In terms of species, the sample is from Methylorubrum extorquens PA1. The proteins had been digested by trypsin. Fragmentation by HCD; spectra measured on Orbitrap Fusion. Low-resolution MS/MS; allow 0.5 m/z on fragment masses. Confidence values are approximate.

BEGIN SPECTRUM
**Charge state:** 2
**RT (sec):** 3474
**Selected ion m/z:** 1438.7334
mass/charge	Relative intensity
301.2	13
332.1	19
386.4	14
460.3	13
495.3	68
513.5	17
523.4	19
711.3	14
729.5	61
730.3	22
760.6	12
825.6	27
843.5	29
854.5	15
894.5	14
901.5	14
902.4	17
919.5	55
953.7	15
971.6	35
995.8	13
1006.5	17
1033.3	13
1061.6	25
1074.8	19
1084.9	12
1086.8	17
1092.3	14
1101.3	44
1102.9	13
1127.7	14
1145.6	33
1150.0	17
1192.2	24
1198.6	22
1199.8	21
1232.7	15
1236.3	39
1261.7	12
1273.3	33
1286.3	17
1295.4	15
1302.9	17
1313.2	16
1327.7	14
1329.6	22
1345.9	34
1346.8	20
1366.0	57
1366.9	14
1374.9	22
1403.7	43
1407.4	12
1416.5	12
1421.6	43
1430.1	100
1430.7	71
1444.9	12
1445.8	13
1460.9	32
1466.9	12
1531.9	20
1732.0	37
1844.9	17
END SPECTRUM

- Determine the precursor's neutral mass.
  Multiplying (m/z − 1.00728) by 2 gives a neutral mass of 2875.452 Da.

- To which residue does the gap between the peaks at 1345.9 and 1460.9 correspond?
  Spacing 115.0 -> aspartate (D), residue mass 115.0.

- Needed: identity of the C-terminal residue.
  Lysine, i.e. K.

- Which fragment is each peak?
  332.1 → y3
495.3 → y4
729.5 → y6
730.3 → y6+i
843.5 → y7
901.5 → b9-H2O
902.4 → b9-NH3
919.5 → b9
953.7 → y8-H2O or b18(2+)
971.6 → y8
1074.8 → b20(2+)
1084.9 → y9
1092.3 → y19-H2O(2+)
1101.3 → y19(2+)
1127.7 → b11-H2O
1145.6 → b11
1198.6 → y10
1199.8 → y10+i
1273.3 → b23(2+)
1286.3 → y23(2+)
1327.7 → y11-H2O
1329.6 → b13
1345.9 → y11
1346.8 → y11+i
1366.0 → b25(2+)
1430.1 → precursor-H2O(2+)
1430.7 → precursor-NH3(2+)
1460.9 → y12
1531.9 → b15
1732.0 → y15
1844.9 → y16

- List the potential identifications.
  1. AYATGPDKDLLLASDFNIKNPHYGQK (99%)